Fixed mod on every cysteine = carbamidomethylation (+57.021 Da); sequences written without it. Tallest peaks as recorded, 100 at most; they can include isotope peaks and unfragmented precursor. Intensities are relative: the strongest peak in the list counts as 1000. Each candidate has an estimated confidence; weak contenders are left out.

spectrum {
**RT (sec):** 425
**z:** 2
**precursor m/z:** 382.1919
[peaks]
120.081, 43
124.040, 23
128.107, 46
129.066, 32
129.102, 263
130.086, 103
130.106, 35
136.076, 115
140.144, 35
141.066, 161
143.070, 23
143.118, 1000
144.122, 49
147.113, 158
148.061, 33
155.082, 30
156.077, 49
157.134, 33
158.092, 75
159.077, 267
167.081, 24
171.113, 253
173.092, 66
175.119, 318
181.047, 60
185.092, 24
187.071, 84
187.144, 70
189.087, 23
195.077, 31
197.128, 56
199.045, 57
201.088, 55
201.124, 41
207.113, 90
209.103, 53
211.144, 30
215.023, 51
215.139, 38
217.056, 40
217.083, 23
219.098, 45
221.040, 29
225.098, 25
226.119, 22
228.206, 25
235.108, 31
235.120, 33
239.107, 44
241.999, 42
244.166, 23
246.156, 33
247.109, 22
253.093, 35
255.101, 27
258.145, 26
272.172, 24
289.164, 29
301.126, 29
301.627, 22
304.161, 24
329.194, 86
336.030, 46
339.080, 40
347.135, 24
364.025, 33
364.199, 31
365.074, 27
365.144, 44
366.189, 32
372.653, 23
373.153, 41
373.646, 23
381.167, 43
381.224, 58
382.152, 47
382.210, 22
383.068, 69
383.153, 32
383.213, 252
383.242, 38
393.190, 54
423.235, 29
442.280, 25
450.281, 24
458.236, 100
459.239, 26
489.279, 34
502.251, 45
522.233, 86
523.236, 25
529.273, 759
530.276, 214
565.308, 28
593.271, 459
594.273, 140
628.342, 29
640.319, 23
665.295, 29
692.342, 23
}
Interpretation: AVAEM[+15.9949]AR, 0.99
Modifications: oxidation on M5
Elemental formula: C30H54N10O11S
Theoretical neutral mass: 762.3694 Da
Mass error: -0.2 ppm
Explained intensity: 48%
Backbone bonds with an ion: 6 of 6
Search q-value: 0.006
From protein: Golgin subfamily A member 2 (GOLGA2, Q08379)
Residues: 659-665
Protein's organism: Homo sapiens
Order taken from the database: none
Fragment assignments: 143.12 a(2)+ | 144.12 a(2)+ 13C | 158.09 y(1)-NH3+ | 171.11 b(2)+ | 175.12 y(1)+ | 246.16 y(2)+ | 329.19 y(3)-CH4SO+ | 393.19 y(3)+ | 458.24 y(4)-CH4SO+ | 459.24 y(4)-CH4SO+ 13C | 522.23 y(4)+ | 523.24 y(4)+ 13C | 529.27 y(5)-CH4SO+ | 530.28 y(5)-CH4SO+ 13C | 593.27 y(5)+ | 594.27 y(5)+ 13C | 628.34 y(6)-CH4SO+ | 692.34 y(6)+

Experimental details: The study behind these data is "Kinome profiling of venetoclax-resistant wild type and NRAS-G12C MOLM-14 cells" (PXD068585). The sample comes from Homo sapiens. Conditions of this sample: strain: MOLM-14; material: cells; genotype: NRAS G12C; extract: multiplexed kinase inhibitor bead enrichment. Proteins were subjected to digestion with trypsin. Instrument used: Q Exactive HF. Fragmentation used: HCD.